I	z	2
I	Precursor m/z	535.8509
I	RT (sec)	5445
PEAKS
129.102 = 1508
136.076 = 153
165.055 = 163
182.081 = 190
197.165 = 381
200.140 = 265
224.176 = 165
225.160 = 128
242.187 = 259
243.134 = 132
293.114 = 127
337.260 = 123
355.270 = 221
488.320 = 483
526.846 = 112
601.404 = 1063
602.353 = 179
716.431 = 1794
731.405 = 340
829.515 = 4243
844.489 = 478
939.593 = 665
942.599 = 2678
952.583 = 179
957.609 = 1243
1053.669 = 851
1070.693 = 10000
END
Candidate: KILDLTRVL (prob. 0.99)
Modifications: none; Elemental formula: C49H91N13O13; Error: +1.2 ppm; Matched intensity: 78%; Bonds covered: 6 of 8; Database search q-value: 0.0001; Species: Homo sapiens; Precursor neutral mass: 1069.687 Da; Order not fixed by the main ion series: T6-V8
Identified fragments:
- 1070.693: precursor+
- 829.515: y7+
- 942.599: y8+
- 716.431: y6+
- 601.404: y5+
- 939.593: b8+
- 488.320: y4+
- 242.187: b2+
- 355.270: b3+
- 224.176: b2-H2O+
- 225.160: b2-NH3+
- 337.260: b3-H2O+
- 526.846: precursor-H2O++

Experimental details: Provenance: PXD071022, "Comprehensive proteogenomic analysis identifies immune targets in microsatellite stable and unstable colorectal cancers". Source organism: Homo sapiens. Sample conditions: material: primary tumor tissue (colon); clinical group: colorectal adenocarcinoma; extract: HLA class I peptides (W6/32 immunoprecipitation). No protease step here; the peptides were measured undigested. For these measurements the instrument was Orbitrap Ascend.